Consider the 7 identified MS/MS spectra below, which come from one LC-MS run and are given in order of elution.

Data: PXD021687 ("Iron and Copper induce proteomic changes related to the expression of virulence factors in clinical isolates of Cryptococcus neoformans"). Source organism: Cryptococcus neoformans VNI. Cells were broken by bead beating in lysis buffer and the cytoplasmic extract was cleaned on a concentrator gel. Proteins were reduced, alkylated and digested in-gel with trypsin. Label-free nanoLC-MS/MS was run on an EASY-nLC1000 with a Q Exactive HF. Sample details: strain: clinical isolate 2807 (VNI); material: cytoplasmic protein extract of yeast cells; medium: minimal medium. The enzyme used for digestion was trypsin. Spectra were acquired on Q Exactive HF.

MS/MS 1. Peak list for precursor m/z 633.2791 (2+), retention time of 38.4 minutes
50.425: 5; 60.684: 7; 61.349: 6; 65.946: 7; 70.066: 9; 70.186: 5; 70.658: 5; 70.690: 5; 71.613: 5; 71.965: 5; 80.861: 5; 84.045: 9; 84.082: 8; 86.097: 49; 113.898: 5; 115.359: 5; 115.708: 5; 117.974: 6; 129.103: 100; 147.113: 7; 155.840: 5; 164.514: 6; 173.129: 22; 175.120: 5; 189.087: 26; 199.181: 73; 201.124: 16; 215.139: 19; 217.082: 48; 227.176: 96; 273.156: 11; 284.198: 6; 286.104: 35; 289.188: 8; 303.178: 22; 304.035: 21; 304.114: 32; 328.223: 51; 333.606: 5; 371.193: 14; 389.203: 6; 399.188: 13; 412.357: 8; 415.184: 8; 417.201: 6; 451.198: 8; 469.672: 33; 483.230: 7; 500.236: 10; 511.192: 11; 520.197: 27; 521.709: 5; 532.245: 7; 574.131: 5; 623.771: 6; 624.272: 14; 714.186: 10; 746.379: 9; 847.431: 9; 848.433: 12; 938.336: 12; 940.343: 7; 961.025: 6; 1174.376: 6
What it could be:
1. LLTPC(cam)DDGSC(cam)K (prob. 0.90)
Modifications: carbamidomethylation on C5 and carbamidomethylation on C10
Mass error: +0.7 ppm
Bonds covered: 4 of 10
Protein: Glyoxal oxidase (CNAG_00407, J9VLH9)
Location: 158-168
Observed mass: 1264.544 Da
Peak annotations: 70.07 [P immonium] | 84.08 [K-17 immonium] | 86.10 [L/I immonium] | 129.10 [y1-18] | 147.11 [y1] | 199.18 [a2] | 227.18 [b2] | 328.22 [b3] | 451.20 [y4] | 469.67 [y8^2] | 511.19 [y9-18^2] | 520.20 [y9^2] | 624.27 [precursor-18^2] | 938.34 [y8]
Probable second peptide in the scan: SESITITNDQR (2+, m/z 632.31): 175.12 [y1] | 217.08 [b2] | 303.18 [y2] | 304.11 [b3] | 417.20 [b4] | 532.25 [y4] | 746.38 [y6] | 847.43 [y7]

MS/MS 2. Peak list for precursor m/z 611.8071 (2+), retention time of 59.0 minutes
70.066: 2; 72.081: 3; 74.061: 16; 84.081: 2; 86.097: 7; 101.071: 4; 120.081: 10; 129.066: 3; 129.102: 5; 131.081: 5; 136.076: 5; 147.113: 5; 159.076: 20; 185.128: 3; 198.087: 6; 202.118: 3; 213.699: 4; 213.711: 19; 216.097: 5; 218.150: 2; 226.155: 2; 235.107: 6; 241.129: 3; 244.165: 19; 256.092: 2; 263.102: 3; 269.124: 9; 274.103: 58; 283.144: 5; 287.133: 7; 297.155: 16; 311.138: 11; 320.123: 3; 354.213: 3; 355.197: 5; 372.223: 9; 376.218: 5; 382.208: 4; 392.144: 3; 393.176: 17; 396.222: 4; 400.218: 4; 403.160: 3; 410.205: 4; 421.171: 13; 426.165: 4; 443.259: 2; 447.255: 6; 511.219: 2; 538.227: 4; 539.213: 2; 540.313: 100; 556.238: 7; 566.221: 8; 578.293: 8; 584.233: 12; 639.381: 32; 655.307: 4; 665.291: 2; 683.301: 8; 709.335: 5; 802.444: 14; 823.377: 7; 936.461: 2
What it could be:
1. TGDFYVPAQPK (prob. 0.99)
Modifications: none
Mass error: -2.7 ppm
Bonds covered: 9 of 10
Protein: Large subunit ribosomal protein L7e (CNAG_00656, J9VM66)
Location: 79-89
Observed mass: 1221.600 Da
Peak annotations: 70.07 [P immonium] | 72.08 [V immonium] | 74.06 [a1] | 84.08 [K-17 immonium] | 101.07 [Q immonium] | 120.08 [F immonium] | 129.10 [y1-18] | 131.08 [a2] | 136.08 [Y immonium] | 147.11 [y1] | 159.08 [b2] | 226.16 [y2-18] | 235.11 [DF-28 internal] | 244.17 [y2] | 256.09 [b3-18] | 263.10 [DF internal] | 274.10 [b3] | 283.14 [FY-28 internal] | 297.16 [PAQ internal] | 311.14 [FY internal] | 320.12 [GDF internal] | 354.21 [y3-18] | 355.20 [y3-17] | 372.22 [y3] | 393.18 [a4] | 396.22 [VPAQ internal] | 403.16 [b4-18] | 410.21 [FYV internal] | 421.17 [b4] | 426.17 [DFY internal] | 443.26 [y4] | 540.31 [y5] | 556.24 [a5] | 566.22 [b5-18] | 584.23 [b5] | 639.38 [y6] | 655.31 [a6] | 665.29 [b6-18] | 683.30 [b6] | 802.44 [y7]
Probable second peptide in the scan: AGSALNMMASAAK (2+, m/z 611.80): 129.07 [b2] | 216.10 [b3] | 218.15 [y2] | 287.13 [b4] | 376.22 [y4] | 400.22 [b5] | 447.26 [y5] | 578.29 [y6] | 709.34 [y7] | 823.38 [y8] | 936.46 [y9]

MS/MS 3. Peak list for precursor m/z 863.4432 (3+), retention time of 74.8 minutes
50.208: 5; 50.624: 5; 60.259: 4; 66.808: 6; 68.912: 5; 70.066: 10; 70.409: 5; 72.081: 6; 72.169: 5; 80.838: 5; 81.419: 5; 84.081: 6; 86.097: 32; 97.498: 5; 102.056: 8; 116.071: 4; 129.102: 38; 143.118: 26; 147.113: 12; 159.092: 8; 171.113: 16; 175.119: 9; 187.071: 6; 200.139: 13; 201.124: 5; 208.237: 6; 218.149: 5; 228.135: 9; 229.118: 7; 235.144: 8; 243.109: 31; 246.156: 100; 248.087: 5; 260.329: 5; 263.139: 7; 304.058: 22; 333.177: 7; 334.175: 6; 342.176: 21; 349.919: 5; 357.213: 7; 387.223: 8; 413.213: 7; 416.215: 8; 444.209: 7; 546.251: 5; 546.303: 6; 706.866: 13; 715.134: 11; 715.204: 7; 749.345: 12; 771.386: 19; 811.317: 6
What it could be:
1. GIEGSPHAHDAIKVEPAIEYLDAR (prob. 0.90)
Modifications: none
Mass error: +1.8 ppm
Bonds covered: 6 of 23
Observed mass: 2587.308 Da
Peak annotations: 70.07 [P immonium] | 72.08 [V immonium] | 84.08 [K-17 immonium] | 86.10 [L/I immonium] | 102.06 [E immonium] | 143.12 [a2] | 171.11 [b2] | 175.12 [y1] | 187.07 [EG internal] | 201.12 [VE-28 internal] | 229.12 [VE internal] | 246.16 [y2] | 357.21 [KVE internal] | 416.22 [a5] | 444.21 [b5] | 706.87 [b14^2] | 771.39 [b15^2]

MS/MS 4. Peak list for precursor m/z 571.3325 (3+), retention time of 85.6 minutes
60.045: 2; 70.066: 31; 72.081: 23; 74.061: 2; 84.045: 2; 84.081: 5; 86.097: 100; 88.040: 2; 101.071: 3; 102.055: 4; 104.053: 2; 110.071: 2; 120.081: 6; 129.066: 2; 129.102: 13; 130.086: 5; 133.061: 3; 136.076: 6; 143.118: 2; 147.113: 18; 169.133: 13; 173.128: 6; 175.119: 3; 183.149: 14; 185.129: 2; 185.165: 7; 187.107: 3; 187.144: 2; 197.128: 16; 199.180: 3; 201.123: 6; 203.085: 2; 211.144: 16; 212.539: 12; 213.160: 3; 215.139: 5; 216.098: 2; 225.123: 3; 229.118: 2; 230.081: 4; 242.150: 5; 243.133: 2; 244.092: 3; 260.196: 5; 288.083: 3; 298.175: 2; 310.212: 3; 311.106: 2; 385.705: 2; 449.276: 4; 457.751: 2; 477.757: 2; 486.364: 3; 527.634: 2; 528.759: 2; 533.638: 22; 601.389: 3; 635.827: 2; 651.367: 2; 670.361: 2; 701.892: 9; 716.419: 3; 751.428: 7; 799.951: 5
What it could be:
1. LPVTSQKEIDDLLIK (prob. 0.99)
Modifications: none
Mass error: -0.6 ppm
Bonds covered: 10 of 14
Protein: phosphopyruvate hydratase (CNAG_03072, J9VGV0)
Location: 82-96
Observed mass: 1710.976 Da
Peak annotations: 60.05 [S immonium] | 70.07 [P immonium] | 72.08 [V immonium] | 74.06 [y1^2] | 84.05 [E-18 immonium] | 84.08 [K-17 immonium] | 86.10 [L/I immonium] | 88.04 [D immonium] | 101.07 [Q immonium] | 102.06 [E immonium] | 129.10 [y1-18] | 130.09 [y1-17] | 147.11 [y1] | 169.13 [PV-28 internal] | 173.13 [VT-28 internal] | 183.15 [a2] | 187.14 [y3^2] | 197.13 [PV internal] | 201.12 [VT internal] | 211.14 [b2] | 215.14 [EI-28 internal] | 216.10 [SQ internal] | 225.12 [EI-18 internal] | 229.12 [ID internal] | 243.13 [EI internal] | 260.20 [y2] | 298.18 [PVT internal] | 310.21 [b3] | 486.36 [y4] | 533.64 [y14^3] | 601.39 [y5] | 651.37 [y11^2] | 670.36 [b12^2] | 701.89 [y12^2] | 716.42 [y6] | 751.43 [y13^2] | 799.95 [y14^2]

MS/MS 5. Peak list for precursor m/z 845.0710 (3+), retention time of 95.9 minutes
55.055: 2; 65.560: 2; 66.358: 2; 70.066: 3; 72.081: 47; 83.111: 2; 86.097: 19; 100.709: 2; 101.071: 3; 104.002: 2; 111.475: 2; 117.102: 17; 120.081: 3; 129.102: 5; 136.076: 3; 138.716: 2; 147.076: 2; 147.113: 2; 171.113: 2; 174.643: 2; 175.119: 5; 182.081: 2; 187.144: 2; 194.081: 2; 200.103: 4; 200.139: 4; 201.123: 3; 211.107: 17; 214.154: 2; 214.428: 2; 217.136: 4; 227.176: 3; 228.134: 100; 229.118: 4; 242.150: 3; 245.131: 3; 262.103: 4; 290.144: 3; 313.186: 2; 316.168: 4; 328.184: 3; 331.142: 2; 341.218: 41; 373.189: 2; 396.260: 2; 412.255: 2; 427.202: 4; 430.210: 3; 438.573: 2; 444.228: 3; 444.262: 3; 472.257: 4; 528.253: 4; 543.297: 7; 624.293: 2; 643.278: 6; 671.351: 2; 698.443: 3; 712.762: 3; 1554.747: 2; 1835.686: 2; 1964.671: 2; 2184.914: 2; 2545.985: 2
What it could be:
1. VQIMAQAQNATSLEEYLDTHDR (prob. 0.90)
Modifications: none
Mass error: -0.1 ppm
Bonds covered: 10 of 21
Protein: Lysine--tRNA ligase (CNAG_04179, J9VU49)
Location: 184-205
Observed mass: 2532.191 Da
Peak annotations: 72.08 [V immonium] | 86.10 [L/I immonium] | 101.07 [Q immonium] | 136.08 [Y immonium] | 175.12 [y1] | 200.10 [AQ internal] | 200.14 [a2] | 201.12 [SL internal] | 211.11 [b2-17] | 214.15 [QI-28 internal] | 217.14 [IM-28 internal] | 228.13 [b2] | 229.12 [LD internal] | 242.15 [QI internal] | 245.13 [IM internal] | 290.14 [y2] | 316.17 [IMA internal] | 331.14 [MAQ internal] | 341.22 [b3] | 373.19 [QIM internal] | 427.20 [y3] | 444.23 [QIMA internal] | 444.26 [a4] | 472.26 [b4] | 528.25 [y4] | 543.30 [b5] | 643.28 [y5] | 671.35 [b6]

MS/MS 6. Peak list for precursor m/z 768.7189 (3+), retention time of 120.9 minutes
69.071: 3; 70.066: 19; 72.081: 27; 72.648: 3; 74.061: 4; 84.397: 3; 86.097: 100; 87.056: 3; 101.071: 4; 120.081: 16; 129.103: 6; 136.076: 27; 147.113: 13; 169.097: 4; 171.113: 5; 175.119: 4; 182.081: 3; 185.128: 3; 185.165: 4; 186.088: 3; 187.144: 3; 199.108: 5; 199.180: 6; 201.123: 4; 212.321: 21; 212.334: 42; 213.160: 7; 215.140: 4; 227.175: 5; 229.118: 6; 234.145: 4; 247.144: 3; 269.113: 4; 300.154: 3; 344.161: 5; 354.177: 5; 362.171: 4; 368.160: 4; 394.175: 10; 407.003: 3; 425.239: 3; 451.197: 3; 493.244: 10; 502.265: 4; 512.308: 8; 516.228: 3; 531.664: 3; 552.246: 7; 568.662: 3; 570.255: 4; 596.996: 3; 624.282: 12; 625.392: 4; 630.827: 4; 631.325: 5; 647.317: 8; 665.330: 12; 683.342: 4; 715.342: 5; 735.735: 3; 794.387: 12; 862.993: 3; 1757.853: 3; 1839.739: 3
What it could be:
1. YGFTTIPTYPAGQIGIMVC(cam)SK (prob. 0.99)
Modifications: carbamidomethylation on C19
Mass error: +0.8 ppm
Bonds covered: 10 of 20
Protein: Spermidine synthase (CNAG_03476, J9VTF4)
Location: 227-247
Observed mass: 2303.135 Da
Peak annotations: 70.07 [P immonium] | 72.08 [V immonium] | 74.06 [y1^2] | 86.10 [L/I immonium] | 101.07 [Q immonium] | 120.08 [F immonium] | 129.10 [y1-18] | 136.08 [Y immonium] | 147.11 [y1] | 169.10 [PA internal] | 171.11 [IG internal] | 186.09 [GQ internal] | 187.14 [TI-28 internal] | 199.11 [PT internal] | 215.14 [TI internal] | 234.15 [y2] | 344.16 [PTY-18 internal] | 354.18 [PAGQ internal] | 362.17 [PTY internal] | 368.16 [b3] | 394.18 [y3] | 451.20 [b4-18] | 493.24 [y4] | 552.25 [b5-18] | 570.26 [b5] | 624.28 [y5] | 630.83 [y12^2] | 631.33 [y12^2 iso1] | 665.33 [b6-18] | 683.34 [b6] | 794.39 [y7]

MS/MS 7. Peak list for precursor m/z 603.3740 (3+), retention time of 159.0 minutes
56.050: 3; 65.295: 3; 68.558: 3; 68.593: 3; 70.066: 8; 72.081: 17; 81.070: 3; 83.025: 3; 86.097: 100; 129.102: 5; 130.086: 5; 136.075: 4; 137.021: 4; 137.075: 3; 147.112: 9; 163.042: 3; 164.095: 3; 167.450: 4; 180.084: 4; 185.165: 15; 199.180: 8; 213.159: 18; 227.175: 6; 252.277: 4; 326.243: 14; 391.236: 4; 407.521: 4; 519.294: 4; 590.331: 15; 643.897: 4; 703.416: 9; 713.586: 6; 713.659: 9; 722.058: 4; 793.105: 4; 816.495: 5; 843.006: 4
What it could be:
1. VLLIGAGPTGLILAQLMK (prob. 0.90)
Modifications: none
Mass error: -0.2 ppm
Bonds covered: 8 of 17
Protein: Chlorophyll synthesis pathway protein BchC (CNAG_01558, J9VU15)
Location: 167-184
Observed mass: 1807.100 Da
Peak annotations: 70.07 [P immonium] | 72.08 [V immonium] | 86.10 [L/I immonium] | 129.10 [y1-18] | 130.09 [y1-17] | 147.11 [y1] | 185.17 [a2] | 199.18 [LL-28 internal] | 213.16 [b2] | 227.18 [LL internal] | 326.24 [b3] | 391.24 [y3] | 519.29 [y4] | 590.33 [y5] | 703.42 [y6] | 816.50 [y7]